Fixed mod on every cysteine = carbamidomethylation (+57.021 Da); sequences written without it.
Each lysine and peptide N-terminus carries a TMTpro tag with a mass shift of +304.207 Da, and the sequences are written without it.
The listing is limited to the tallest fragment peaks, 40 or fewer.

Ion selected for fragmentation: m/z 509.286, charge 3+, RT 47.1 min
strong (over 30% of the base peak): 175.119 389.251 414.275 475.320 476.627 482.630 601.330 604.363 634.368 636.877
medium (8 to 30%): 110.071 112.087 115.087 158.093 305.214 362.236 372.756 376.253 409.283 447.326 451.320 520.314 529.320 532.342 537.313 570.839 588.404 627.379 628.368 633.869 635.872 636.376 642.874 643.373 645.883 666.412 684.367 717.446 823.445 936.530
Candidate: GILRT[Phospho]PDTIR
Est. probability: 99%
Chemical formula: C57[13C]7H114N17[15N]2O21P; Calculated mass: 1524.8350 Da; Intensity explained: 55%; Bonds covered: 7 of 9; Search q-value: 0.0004; Source protein: Clathrin heavy chain 1 (CLTC, Q00610); Location: 390-399; Residues whose order the peaks leave open: P6-D7, T8-I9
Labelled peaks: y1 175.119; y3 389.251; y5 601.330; b1 362.236; b2 475.320; b3 588.404; b4++ 372.756; y1-NH3 158.093; y6-H3PO4 684.367; b5-H3PO4++ 414.275; b7-H3PO4++ 520.314; b8-H3PO4++ 570.839; b9-H3PO4++ 627.379; a2 447.326; p-H3PO4+++ 476.627; imm R-NH3 112.087; cleaved tag 305.214

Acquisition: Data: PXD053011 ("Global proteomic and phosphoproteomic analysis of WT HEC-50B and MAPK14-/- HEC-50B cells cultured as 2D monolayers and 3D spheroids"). The origin of the sample is Homo sapiens. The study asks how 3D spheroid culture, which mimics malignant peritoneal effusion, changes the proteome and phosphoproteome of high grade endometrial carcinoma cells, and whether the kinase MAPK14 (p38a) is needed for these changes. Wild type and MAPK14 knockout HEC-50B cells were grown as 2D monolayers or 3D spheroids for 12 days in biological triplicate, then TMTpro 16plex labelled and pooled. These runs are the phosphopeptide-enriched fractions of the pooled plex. Conditions of this sample: strain: HEC-50B; material: cells; time: 12 days culture; extract: phosphopeptides (Fe-NTA enrichment); mixed conditions: wild type and MAPK14 knockout, 2D monolayer and 3D spheroid; fraction: 2. Enzyme used for proteolysis: trypsin. The fragmentation method was HCD, and the measurements were made on Orbitrap Exploris 480.